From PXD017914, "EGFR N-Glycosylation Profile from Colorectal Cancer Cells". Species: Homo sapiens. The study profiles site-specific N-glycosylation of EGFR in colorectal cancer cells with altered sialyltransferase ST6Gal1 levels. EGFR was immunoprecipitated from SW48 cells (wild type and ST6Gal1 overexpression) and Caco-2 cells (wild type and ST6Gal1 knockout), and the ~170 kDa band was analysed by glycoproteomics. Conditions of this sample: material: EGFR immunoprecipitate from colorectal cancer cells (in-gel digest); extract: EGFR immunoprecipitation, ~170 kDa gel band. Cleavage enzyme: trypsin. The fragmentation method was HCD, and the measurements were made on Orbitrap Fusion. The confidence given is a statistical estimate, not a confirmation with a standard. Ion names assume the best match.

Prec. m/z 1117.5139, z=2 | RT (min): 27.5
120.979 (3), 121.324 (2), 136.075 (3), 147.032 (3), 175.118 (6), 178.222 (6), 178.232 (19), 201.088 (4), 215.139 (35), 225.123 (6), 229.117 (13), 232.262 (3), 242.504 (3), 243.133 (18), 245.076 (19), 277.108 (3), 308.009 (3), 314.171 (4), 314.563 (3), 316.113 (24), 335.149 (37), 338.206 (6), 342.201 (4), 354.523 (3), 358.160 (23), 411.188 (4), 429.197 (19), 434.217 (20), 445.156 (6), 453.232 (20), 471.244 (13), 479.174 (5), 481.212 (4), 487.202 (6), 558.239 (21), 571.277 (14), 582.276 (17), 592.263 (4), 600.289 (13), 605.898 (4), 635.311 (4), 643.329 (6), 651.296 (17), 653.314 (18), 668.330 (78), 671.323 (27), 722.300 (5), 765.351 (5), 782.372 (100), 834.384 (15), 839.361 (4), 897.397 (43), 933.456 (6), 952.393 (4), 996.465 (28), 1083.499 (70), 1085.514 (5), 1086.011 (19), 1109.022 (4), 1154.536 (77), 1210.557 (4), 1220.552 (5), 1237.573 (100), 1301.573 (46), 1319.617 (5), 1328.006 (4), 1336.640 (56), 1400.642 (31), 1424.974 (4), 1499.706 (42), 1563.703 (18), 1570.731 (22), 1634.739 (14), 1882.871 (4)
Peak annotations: y1 at 175.12, y2 at 335.15, y3 at 434.22, y4 at 571.28, y5 at 668.33, y6 at 782.37, y7 at 897.40, y8 at 996.47, y9 at 1083.50, y10 at 1154.54, y11 at 1301.57, y11(2+) at 651.30, y12 at 1400.64, y13 at 1563.70, y14 at 1634.74, b2 at 243.13, b4 at 471.24, b5 at 600.29, b6 at 671.32, b7 at 834.38, b8 at 933.46, y6-17 at 765.35, y11-64 at 1237.57, y12-64 at 1336.64, y13-64 at 1499.71, y14-64 at 1570.73, b2-18 at 225.12, b3-18 at 338.21, b4-18 at 453.23, b5-18 at 582.28, b6-18 at 653.31, b11-18 at 1220.55, b12-18 at 1319.62, a2 at 215.14, a6 at 643.33, precursor-64(2+) at 1085.51, int EA at 201.09, int LD at 229.12, int DE at 245.08, int DEA at 316.11, int ILD at 342.20, int LDE at 358.16, int LDEA at 429.20, int DEAY at 479.17, int AYVM[Oxidation] at 481.21, Y immonium at 136.08
Proposed peptide: EILDEAYVM[Oxidation]ASVDNPHVC[Carbamidomethyl]R 99%
Modifications: oxidation on M9 and carbamidomethylation on C18
Mass error: -0.5 ppm
Share of listed intensity explained: 88%
Bonds covered: 16 of 18
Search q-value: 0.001
Source protein: Epidermal growth factor receptor (EGFR, P00533)
Residues: 758-776
Taxon: Homo sapiens
Precursor neutral mass: 2233.013 Da